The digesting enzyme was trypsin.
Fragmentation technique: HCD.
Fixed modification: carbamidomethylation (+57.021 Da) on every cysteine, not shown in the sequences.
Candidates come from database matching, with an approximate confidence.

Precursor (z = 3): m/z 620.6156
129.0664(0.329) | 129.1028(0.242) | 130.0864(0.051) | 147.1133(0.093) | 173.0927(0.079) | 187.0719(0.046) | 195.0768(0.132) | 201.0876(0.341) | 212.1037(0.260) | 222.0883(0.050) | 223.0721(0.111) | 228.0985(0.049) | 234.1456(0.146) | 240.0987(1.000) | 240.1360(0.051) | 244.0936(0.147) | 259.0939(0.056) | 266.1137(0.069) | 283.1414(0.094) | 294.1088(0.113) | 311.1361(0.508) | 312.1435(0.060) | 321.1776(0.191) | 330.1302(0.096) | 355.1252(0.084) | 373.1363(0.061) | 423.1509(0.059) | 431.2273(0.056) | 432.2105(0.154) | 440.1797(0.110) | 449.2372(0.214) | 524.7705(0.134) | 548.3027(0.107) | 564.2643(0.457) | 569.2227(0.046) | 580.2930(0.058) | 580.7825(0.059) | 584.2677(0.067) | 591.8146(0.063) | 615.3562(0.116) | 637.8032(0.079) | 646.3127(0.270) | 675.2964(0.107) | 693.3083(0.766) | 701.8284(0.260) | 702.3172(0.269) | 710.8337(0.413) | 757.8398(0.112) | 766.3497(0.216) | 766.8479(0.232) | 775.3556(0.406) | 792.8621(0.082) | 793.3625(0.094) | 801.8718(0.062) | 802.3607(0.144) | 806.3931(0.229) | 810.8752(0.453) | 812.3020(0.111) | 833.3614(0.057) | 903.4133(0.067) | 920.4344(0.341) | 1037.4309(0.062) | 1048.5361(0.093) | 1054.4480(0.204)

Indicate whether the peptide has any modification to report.
Yes; cyclisation to pyroglutamate on the N-terminus.

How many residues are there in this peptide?
16 residues long.

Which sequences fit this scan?
(pyro)-QQAEENEKNLEDQSSK - 99%

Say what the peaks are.
y1+ at 147.1133, y2+ at 234.1456, y3+ at 321.1776, y4+ at 449.2372, y5+ at 564.2643, y6+ at 693.3083, y7+ at 806.3931, y8+ at 920.4344, y9+ at 1048.5361, y9++ at 524.7705, y11++ at 646.3127, y12++ at 710.8337, y13++ at 775.3556, y14++ at 810.8752, b2+ at 240.0987, b3+ at 311.1361, b4+ at 440.1797, b5+ at 569.2227, b7+ at 812.3020, b9+ at 1054.4480, b10++ at 584.2677, y1-H2O+ at 129.1028, y1-NH3+ at 130.0864, y4-H2O+ at 431.2273, y4-NH3+ at 432.2105, y6-H2O+ at 675.2964, y8-NH3+ at 903.4133, y10-NH3++ at 580.7825, y11-NH3++ at 637.8032, y12-H2O++ at 701.8284, y12-NH3++ at 702.3172, y13-H2O++ at 766.3497, y13-NH3++ at 766.8479, y14-H2O++ at 801.8718, y14-NH3++ at 802.3607, b2-H2O+ at 222.0883, b2-NH3+ at 223.0721, b3-NH3+ at 294.1088, b4-NH3+ at 423.1509, b9-NH3+ at 1037.4309, a2+ at 212.1037, a3+ at 283.1414, internal AE-CO at 173.0927, internal AE at 201.0876, internal EN at 244.0936, internal EE at 259.0939, internal AEE at 330.1302, internal EEN-H2O at 355.1252, internal EEN at 373.1363

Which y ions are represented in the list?
y1, y2, y3, y4, y5, y6, y7, y8, y9, y11, y12, y13 and y14.

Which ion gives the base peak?
m/z 240.0987, ion b2+, the first 2 residues (QQ), charge 1+.